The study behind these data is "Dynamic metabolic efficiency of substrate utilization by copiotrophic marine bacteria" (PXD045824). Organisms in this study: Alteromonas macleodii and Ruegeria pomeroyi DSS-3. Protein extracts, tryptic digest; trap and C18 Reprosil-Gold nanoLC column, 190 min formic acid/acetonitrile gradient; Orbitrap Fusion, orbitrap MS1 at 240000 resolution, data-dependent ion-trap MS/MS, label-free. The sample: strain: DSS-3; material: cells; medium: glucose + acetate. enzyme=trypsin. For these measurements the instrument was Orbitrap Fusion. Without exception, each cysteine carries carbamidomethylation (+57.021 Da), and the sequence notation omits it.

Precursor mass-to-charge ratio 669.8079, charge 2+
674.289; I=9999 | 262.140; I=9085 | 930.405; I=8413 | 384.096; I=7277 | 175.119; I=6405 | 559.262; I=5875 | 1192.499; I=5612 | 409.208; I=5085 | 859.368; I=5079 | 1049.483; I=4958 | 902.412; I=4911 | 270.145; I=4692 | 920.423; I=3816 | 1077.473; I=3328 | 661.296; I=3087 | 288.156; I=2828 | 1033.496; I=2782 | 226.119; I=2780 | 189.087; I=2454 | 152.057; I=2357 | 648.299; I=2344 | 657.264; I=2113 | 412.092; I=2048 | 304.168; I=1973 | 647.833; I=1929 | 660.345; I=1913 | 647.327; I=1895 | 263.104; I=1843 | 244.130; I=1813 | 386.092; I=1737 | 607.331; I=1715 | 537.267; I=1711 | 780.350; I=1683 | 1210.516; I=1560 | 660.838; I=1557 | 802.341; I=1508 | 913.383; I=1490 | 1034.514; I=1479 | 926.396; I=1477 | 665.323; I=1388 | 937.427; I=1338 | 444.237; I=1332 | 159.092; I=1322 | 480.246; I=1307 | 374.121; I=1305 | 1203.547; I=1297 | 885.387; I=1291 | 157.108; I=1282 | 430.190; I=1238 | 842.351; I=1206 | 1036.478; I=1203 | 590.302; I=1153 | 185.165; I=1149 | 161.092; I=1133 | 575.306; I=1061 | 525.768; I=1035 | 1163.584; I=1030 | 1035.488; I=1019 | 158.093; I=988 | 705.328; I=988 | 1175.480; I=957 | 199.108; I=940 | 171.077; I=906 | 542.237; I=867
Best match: RTWDDQGAFDK (prob. 99%)
PTMs: none | Formula: C58H83N17O20 | Calculated mass: 1337.6000 Da | Mass error: +0.9 ppm | Share of listed intensity explained: 54% | Backbone bonds with an ion: 8 of 10 | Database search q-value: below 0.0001 | Organism: Ruegeria pomeroyi | Precursor neutral mass: 1337.601 Da | Residues the ladder does not order: R1-W3
Explained peaks: y2 +DK (262.140) | y3 +F (409.208) | y4 +A (480.246) | y5 +G (537.267) | y6 +Q (665.323) | y7 +D (780.350) | b3 +RTW (444.237) | b4 +D (559.262) | b5 +D (674.289) | b6 +Q (802.341) | b7 +G (859.368) | b7(2+) (430.190) | b8 +A (930.405) | b9 +F (1077.473) | b10 +D (1192.499) | y2-H2O (244.130) | y6-NH3 (648.299) | b4-NH3 (542.237) | b5-NH3 (657.264) | b8-NH3 (913.383) | b10-NH3 (1175.480) | a8 (902.412) | a9 (1049.483) | parent-NH3(2+) (661.296) | int(FD) (263.104) | W immonium (159.092)